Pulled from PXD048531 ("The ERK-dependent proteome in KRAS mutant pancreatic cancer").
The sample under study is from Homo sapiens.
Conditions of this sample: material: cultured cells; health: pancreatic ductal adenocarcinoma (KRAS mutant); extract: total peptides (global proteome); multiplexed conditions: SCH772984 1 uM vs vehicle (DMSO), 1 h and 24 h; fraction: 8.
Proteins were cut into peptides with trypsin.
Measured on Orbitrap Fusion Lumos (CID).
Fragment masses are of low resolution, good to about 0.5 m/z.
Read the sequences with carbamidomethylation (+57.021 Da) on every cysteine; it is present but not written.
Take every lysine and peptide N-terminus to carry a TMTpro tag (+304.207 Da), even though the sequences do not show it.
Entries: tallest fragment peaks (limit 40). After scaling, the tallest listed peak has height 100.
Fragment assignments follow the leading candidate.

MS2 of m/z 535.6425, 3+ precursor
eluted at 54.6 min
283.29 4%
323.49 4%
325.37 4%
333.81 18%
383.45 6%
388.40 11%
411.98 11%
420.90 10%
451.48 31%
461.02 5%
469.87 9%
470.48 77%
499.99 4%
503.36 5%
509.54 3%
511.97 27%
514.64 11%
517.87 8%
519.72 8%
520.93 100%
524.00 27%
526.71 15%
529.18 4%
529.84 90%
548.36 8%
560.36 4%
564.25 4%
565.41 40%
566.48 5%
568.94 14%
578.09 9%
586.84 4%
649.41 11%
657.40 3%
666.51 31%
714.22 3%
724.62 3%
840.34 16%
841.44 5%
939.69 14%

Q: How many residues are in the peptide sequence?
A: 9 residues long.

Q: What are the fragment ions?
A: y2 2+ 283.29; y3 2+ 333.81; y4 2+ 383.45; b5-H2O 2+ 411.98; b5 2+ 420.90; y1 451.48; b6 2+ 470.48; b7-H2O 2+ 511.97; b7 2+ 520.93; prec-H2O 3+ 529.84; y2-NH3 548.36; y2 565.41; y2 iso1 566.48; b8 2+ 578.09; y3-NH3 649.41; y3 666.51; b5 840.34; b5 iso1 841.44; b6 939.69

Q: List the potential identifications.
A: FSATEVTNK (near certain)

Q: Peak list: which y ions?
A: y1, y2, y3 and y4.

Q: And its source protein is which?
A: Cell cycle and apoptosis regulator protein 2 (CCAR2, Q8N163), residues 847 to 855.

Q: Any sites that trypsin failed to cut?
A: None were missed.